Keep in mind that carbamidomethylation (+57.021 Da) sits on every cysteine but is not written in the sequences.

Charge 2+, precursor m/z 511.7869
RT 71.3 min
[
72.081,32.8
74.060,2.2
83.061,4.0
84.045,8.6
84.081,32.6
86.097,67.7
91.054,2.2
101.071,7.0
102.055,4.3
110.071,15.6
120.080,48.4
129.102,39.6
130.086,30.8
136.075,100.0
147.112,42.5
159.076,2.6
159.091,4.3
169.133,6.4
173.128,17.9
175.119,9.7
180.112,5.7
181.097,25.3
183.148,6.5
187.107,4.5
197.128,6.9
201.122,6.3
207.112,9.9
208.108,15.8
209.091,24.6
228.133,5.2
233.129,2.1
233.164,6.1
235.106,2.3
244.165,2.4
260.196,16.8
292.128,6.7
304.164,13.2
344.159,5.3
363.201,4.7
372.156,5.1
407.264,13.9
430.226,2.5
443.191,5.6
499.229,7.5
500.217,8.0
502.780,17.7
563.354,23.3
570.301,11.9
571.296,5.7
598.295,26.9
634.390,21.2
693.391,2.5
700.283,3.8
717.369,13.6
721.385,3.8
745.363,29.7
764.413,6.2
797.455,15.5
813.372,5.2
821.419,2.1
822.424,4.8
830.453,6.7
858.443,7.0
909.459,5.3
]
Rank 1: QPYAGVFLK
ID confidence: 99%
Chemical formula: C50H75N11O12 | Matched intensity: 76% | Bond coverage: 6 of 8 | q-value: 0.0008 | Neutral mass: 1021.559 Da | Order not shown by the fragments: Q1-P2, G5-V6
Fragment matches:
[
72.081,32.8 immonium V
74.060,2.2 none
83.061,4.0 none
84.045,8.6 immonium Q-NH3
84.081,32.6 immonium K-NH3
86.097,67.7 immonium L/I
91.054,2.2 none
101.071,7.0 a1
102.055,4.3 none
110.071,15.6 none
120.080,48.4 immonium F
129.102,39.6 y1-H2O
130.086,30.8 y1-NH3
136.075,100.0 immonium Y
147.112,42.5 y1
159.076,2.6 none
159.091,4.3 none
169.133,6.4 none
173.128,17.9 none
175.119,9.7 none
180.112,5.7 none
181.097,25.3 none
183.148,6.5 none
187.107,4.5 none
197.128,6.9 none
201.122,6.3 none
207.112,9.9 internal-YA-CO
208.108,15.8 b2-H2O
209.091,24.6 b2-NH3
228.133,5.2 internal-AGV
233.129,2.1 none
233.164,6.1 none
235.106,2.3 internal-YA
244.165,2.4 none
260.196,16.8 y2
292.128,6.7 internal-YAG
304.164,13.2 internal-GVF
344.159,5.3 none
363.201,4.7 none
372.156,5.1 b3-NH3
407.264,13.9 y3
430.226,2.5 none
443.191,5.6 b4-NH3
499.229,7.5 b5-H2O
500.217,8.0 b5-NH3
502.780,17.7 precursor-H2O^2
563.354,23.3 y5
570.301,11.9 none
571.296,5.7 none
598.295,26.9 b6-H2O
634.390,21.2 y6
693.391,2.5 none
700.283,3.8 none
717.369,13.6 none
721.385,3.8 none
745.363,29.7 b7-H2O
764.413,6.2 none
797.455,15.5 y7
813.372,5.2 none
821.419,2.1 none
822.424,4.8 none
830.453,6.7 none
858.443,7.0 b8-H2O
909.459,5.3 none
]

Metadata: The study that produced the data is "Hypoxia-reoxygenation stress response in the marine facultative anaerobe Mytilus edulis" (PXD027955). Material from Mytilus edulis was analysed. Experimental condition: material: digestive gland mitochondria; extract: phosphoprotein enrichment; treatment: normoxic control. For digestion, trypsin was used. Measured on Q Exactive.